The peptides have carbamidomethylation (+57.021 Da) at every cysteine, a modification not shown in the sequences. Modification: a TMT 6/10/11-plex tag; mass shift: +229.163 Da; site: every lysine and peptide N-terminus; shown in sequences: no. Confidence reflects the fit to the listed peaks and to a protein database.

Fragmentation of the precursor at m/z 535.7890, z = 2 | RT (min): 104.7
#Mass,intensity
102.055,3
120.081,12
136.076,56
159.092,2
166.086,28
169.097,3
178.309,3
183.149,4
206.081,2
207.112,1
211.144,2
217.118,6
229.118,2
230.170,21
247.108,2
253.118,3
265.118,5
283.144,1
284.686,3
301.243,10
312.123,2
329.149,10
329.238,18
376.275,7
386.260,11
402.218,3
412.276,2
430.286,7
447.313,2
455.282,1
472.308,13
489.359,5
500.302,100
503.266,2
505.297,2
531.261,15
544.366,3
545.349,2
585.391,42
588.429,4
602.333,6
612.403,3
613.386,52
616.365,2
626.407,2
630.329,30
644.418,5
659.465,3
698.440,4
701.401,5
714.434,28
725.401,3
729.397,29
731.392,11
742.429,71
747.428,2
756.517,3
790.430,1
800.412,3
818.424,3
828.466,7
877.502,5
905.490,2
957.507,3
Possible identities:
* VGNIEYF - 98%
Modifications: only the fixed ones
Formula: C48[13C]4H76N9[15N]O14
Explained intensity: 69%
Cleavages seen: 6 of 6
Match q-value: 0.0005
Source protein: Sodium/potassium-transporting ATPase subunit beta-1 (Atp1b1, P14094)
Organism: Mus musculus
Precursor neutral mass: 1069.563 Da
Residues the ladder does not order: none
Identified fragments:
- 166.09: y1
- 329.15: y2
- 329.24: b1
- 386.26: b2
- 500.30: b3
- 613.39: b4
- 742.43: b5
- 905.49: b6
- 725.40: b5-NH3
- 301.24: a1
- 472.31: a3
- 585.39: a4
- 714.43: a5
- 877.50: a6
- 102.06: imm E
- 120.08: imm F
- 136.08: imm Y
- 230.17: intact tag

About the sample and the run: This sample is of Mus musculus origin. Gnotobiotic mice were colonized with a bacterial consortium, a fungal consortium, both, or kept germ-free to study how gut fungi change the host proteome. Jejunal tissue was analysed with TMT 6-plex labelling, with several samples mixed in each run. Recorded for this sample: material: jejunal tissue. Protease for the digest: trypsin. Note that the data were acquired on Orbitrap Fusion Lumos with HCD fragmentation.